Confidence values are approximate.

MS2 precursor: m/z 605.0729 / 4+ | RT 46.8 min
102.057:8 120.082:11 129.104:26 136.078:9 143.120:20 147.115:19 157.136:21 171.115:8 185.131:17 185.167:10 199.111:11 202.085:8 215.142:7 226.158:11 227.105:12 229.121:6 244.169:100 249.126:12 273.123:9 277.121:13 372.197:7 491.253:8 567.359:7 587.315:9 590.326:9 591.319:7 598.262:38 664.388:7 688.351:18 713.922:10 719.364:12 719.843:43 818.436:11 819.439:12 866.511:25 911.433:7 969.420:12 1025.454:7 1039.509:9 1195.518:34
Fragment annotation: immonium E 102.057, immonium F 120.082, y1-18 129.104, immonium Y 136.078, internal GI-28 143.120, y1 147.115, internal GI 171.115, internal EP-28 199.111, y2-18 226.158, internal EP 227.105, y2 244.169, b5 567.359, y12(2+) 719.843, b8 866.511
Possible peptides:
1. IKEPVIEGIPEGYTDNFRDPK (90%)
Theoretical neutral mass: 2416.2274 Da | Cleavages seen: 5 of 20 | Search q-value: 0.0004 | Source protein: Sucrose-6-phosphate hydrolase (RAK27_02520, A0AAW9JPM2) | Measured neutral mass: 2416.262 Da

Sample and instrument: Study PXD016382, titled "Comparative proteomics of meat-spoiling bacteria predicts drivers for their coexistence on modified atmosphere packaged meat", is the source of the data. Experimental condition: material: bacterial cells; medium: meat simulation medium; time: exponential growth phase. The protease used was trypsin. Mass spectrometer Q Exactive HF-X, fragmentation HCD.